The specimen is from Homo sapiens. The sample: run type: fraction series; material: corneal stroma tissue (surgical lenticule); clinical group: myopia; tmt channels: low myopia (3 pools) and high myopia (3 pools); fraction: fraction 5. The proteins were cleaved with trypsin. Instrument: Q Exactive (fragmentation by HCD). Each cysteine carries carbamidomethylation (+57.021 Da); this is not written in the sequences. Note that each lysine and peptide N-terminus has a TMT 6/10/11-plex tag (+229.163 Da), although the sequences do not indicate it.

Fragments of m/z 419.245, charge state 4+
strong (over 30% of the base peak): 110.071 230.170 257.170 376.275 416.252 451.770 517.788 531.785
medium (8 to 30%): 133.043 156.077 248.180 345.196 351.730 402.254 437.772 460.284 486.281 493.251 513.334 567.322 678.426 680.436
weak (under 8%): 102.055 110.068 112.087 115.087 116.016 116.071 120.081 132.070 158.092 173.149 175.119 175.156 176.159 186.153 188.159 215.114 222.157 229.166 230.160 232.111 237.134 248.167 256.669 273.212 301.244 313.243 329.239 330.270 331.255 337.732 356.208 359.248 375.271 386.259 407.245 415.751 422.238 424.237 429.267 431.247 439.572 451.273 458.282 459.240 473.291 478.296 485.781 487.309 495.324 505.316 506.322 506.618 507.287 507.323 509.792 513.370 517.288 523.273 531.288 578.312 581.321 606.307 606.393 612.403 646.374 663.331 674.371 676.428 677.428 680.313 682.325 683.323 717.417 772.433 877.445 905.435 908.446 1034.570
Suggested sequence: DKEACVHK
Probability: 0.99
Modifications: only the fixed ones; Molecular formula: C64[13C]12H127N16[15N]3O20S; Calculated monoisotopic mass: 1672.9539 Da; Intensity explained: 58%; Bonds covered: 7 of 7; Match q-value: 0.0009; Protein: Serotransferrin (TF, P02787); Neutral mass: 1672.951 Da; Order not shown by the fragments: none
Fragment matches:
376.28,y1
513.33,y2
257.17,y2(2+)
612.40,y3
772.43,y4
422.24,y5(2+)
345.20,b1
351.73,b2(2+)
416.25,b3(2+)
451.77,b4(2+)
531.79,b5(2+)
581.32,b6(2+)
359.25,y1-17
495.32,y2-18
407.25,b3-18(2+)
523.27,b5-17(2+)
237.13,int VH
487.31,int KE
102.06,Imm-E
110.07,Imm-H
133.04,Imm-C(cam)
230.17,intact tag